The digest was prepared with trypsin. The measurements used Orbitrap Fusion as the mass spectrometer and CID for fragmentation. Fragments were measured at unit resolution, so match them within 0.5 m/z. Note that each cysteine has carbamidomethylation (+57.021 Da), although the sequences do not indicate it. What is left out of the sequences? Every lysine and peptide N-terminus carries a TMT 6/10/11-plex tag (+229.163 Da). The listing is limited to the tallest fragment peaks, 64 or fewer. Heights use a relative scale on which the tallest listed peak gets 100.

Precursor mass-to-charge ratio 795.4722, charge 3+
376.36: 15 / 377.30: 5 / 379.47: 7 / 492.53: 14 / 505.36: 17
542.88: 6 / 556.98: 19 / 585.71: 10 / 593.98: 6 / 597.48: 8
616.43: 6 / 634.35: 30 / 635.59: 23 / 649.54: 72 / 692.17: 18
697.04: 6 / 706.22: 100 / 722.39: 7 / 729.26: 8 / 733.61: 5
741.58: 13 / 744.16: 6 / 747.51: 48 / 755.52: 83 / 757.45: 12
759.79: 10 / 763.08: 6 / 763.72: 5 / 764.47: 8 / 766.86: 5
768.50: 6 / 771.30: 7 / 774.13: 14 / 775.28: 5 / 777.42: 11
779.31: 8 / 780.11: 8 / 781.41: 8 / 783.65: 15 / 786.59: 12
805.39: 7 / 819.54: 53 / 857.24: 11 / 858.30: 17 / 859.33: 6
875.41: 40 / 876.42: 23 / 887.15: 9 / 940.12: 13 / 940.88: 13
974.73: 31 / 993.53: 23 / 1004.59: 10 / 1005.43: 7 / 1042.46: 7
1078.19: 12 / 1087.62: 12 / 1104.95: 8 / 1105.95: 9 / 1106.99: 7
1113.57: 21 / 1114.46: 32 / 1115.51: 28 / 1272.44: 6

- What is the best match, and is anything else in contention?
  AVKPEEGQLVQLEEK
Match confidence: firm

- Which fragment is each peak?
  y1 = 376.36, y1 iso1 = 377.30, b3++ = 379.47, b5++ = 492.53, y2 = 505.36, b6++ = 556.98, b7++ = 585.71, y3-H2O = 616.43, y3 = 634.35, b8++ = 649.54, b9-H2O++ = 697.04, b9++ = 706.22, y4 = 747.51, b10++ = 755.52, b11++ = 819.54, y5 = 875.41, y5 iso1 = 876.42, y6 = 974.73, y13++ = 993.53, y7 = 1087.62

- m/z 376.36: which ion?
  m/z 376.36, ion y1, the last residue (K), charge 1+.

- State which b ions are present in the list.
  b3, b5, b6, b7, b8, b9, b10 and b11.

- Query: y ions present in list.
  y1, y2, y3, y4, y5, y6, y7 and y13.